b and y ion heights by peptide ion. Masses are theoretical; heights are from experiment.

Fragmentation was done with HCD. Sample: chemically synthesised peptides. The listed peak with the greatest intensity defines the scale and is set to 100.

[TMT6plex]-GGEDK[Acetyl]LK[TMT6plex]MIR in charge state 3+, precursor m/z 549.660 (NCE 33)
175.119   32 y1+; 287.192   1 b1+; 288.203   3 y2+; 344.213   1 b2+; 379.698   4 b5++; 388.754   2 y4++; 419.243   2 y3+; 436.240   2 b6++; 445.296   2 y5++; 473.256   6 b3+
530.349   100 y6++; 587.863   8 y7++; 588.283   38 b4+; 614.869   24 b7++; 680.389   19 b8++; 680.895   13 y9++; 736.931   17 b9++; 758.388   4 b5+

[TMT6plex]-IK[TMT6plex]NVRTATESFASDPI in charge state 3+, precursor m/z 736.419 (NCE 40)
132.102   1 y1+; 229.155   100 y2+; 343.254   10 b1+; 344.182   4 y3+; 350.760   1 b2++; 535.366   4 b5++; 621.408   2 b7++; 671.932   3 b8++; 736.453   32 b9++; 779.969   28 b10++
853.504   13 b11++; 889.022   7 b12++; 932.538   4 b13++; 990.052   25 b14++

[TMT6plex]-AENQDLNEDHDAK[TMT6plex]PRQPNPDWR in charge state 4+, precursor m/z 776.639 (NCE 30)
175.119   2 y1+; 361.198   100 y2+; 430.250   2 b2+; 531.965   10 y11+++; 544.293   2 b3+; 615.994   17 y13+++; 654.336   5 y14+++; 755.834   2 b11++; 774.061   5 b16+++; 787.378   17 b5+
797.444   7 y11++; 854.958   5 y12++; 900.462   5 b6+; 915.119   100 b20+++; 923.487   7 y13++; 969.982   2 b13++; 977.146   2 b21+++; 981.001   2 y14++; 1045.522   2 y15++; 1102.543   5 y16++
1258.575   14 b9+; 1510.661   5 b11+

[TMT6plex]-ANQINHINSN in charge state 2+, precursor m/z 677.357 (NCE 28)
220.093   4 y2+; 301.207   2 b1+; 334.136   9 y3+; 415.250   1 b2+; 447.220   5 y4+; 454.251   100 b6++; 510.793   53 b7++; 543.309   5 b3+; 567.815   62 b8++; 584.279   9 y5+
611.331   34 b9++; 656.393   12 b4+; 698.322   5 y6+; 770.436   27 b5+; 907.495   15 b6+; 1020.579   10 b7+

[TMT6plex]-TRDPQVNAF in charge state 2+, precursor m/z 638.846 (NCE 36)
166.086   16 y1+; 237.123   11 y2+; 331.218   2 b1+; 350.203   9 b4++; 351.166   2 y3+; 414.232   37 b5++; 463.766   22 b6++; 487.319   7 b2+; 520.788   100 b7++; 556.307   21 b8++
602.346   44 b3+; 675.346   11 y6+; 699.399   5 b4+; 827.457   20 b5+; 926.526   10 b6+; 946.474   2 y8+; 1040.569   10 b7+; 1111.606   2 b8+

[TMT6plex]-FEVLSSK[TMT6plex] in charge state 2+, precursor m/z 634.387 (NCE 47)
376.276   15 y1+; 377.239   32 b1+; 463.308   19 y2+; 506.281   100 b2+; 550.340   27 y3+; 605.350   38 b3+; 663.424   15 y4+; 718.434   14 b4+; 762.492   9 y5+; 805.466   7 b5+

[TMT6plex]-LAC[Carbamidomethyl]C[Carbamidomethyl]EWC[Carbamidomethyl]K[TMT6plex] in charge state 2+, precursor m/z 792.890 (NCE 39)
343.254   100 b1+; 376.276   45 y1+; 414.291   48 b2+; 536.306   41 y2+; 574.322   30 b3+; 722.386   27 y3+; 734.353   21 b4+; 851.428   10 y4+; 863.395   35 b5+; 1011.459   7 y5+
1049.475   5 b6+

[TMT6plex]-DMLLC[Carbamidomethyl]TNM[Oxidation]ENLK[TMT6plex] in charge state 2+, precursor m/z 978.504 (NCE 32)
345.197   64 b1+; 376.276   100 y1+; 476.238   73 b2+; 489.360   27 y2+; 589.322   100 b3+; 603.403   36 y3+; 702.406   91 b4+; 732.445   18 y4+; 862.436   36 b5+; 963.484   18 b6+
1077.527   27 b7+; 1094.571   9 y7+; 1254.602   18 y8+; 1367.686   18 y9+

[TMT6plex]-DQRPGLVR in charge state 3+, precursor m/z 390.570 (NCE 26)
175.119   9 y1+; 271.176   4 y5++; 315.182   10 b3++; 345.197   52 b1+; 387.271   1 y3+; 413.256   100 y7++; 444.293   2 y4+; 448.761   4 b6++; 473.256   2 b2+; 498.295   5 b7++
541.346   15 y5+

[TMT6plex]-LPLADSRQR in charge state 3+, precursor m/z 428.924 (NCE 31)
175.119   6 y1+; 273.659   100 y4++; 303.178   3 y2+; 331.172   1 y5++; 343.254   20 b1+; 440.307   1 b2+; 471.759   10 y8++; 491.798   2 b7++; 553.391   6 b3+; 555.827   2 b8++
624.428   2 b4+; 739.455   27 b5+

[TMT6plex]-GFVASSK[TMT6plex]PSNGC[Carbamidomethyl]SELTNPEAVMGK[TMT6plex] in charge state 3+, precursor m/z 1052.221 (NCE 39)
287.192   21 b1+; 376.276   43 y1+; 433.297   78 y2+; 434.260   36 b2+; 533.328   35 b3+; 564.338   83 y3+; 568.347   40 b7++; 604.366   36 b4+; 663.406   46 y4+; 717.411   15 b10++
734.443   34 y5+; 863.486   15 y6+; 933.975   52 b14++; 960.539   100 y7+; 990.517   24 b15++; 1098.062   30 b17++; 1135.688   23 b7+; 1175.629   15 y9+; 1211.110   15 b19++

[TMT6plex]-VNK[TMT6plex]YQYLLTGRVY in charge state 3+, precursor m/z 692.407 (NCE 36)
182.081   14 y1+; 281.150   9 y2+; 329.239   35 b1+; 400.773   33 b3++; 437.251   3 y3+; 443.282   13 b2+; 482.305   37 b4++; 494.272   14 y4+; 546.334   100 b5++; 595.320   23 y5+
627.866   86 b6++; 684.408   76 b7++; 708.404   29 y6+; 740.950   36 b8++; 791.474   12 b9++; 816.969   6 y11++; 819.985   12 b10++; 821.488   29 y7+; 873.991   27 y12++; 963.603   2 b4+
984.551   22 y8+; 1112.610   10 y9+; 1275.673   5 y10+

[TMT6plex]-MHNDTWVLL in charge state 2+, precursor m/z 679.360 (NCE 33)
132.102   2 y1+; 245.186   22 y2+; 344.254   1 y3+; 361.211   2 b1+; 364.173   25 b4++; 414.697   97 b5++; 498.270   6 b2+; 507.737   100 b6++; 557.271   28 b7++; 612.313   3 b3+
727.339   15 b4+; 828.387   42 b5+; 1014.466   18 b6+; 1113.535   14 b7+